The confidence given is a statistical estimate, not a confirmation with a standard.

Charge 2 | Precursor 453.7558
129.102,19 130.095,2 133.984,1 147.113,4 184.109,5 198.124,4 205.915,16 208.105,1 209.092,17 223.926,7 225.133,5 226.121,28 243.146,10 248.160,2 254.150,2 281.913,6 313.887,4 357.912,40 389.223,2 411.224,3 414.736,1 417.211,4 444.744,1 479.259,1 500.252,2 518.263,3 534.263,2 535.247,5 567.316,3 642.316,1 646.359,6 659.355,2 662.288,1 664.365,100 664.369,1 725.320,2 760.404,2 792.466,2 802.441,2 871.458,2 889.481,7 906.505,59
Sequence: NKPGVYTK (prob. 0.90)
Modifications: none
Formula: C41H67N11O12
Theoretical neutral mass: 905.4971 Da
Precursor mass error: -0.0 ppm
Bond coverage: 6 of 7
Peaks accounted for: 129.102 y1-H2O | 147.113 y1 | 225.133 b2-H2O | 226.121 b2-NH3 | 243.146 b2 | 248.160 y2 | 254.150 internal PGV | 411.224 y3 | 417.211 internal PGVY | 444.744 precursor-H2O++ | 479.259 b5-NH3 | 518.263 internal PGVYT | 567.316 y5 | 642.316 b6-NH3 | 646.359 y6-H2O | 659.355 b6 | 664.365 y6 | 760.404 b7 | 792.466 y7 | 906.505 precursor

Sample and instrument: The biological source of the sample is Ornithodoros moubata. Saliva of adult Ornithodoros moubata ticks was analysed separately for females and males to characterise the salivary proteome. Three biological replicate saliva pools per sex were run by label-free DDA LC-MS/MS. Proteolytic enzyme: trypsin. Instrument: TripleTOF 6600.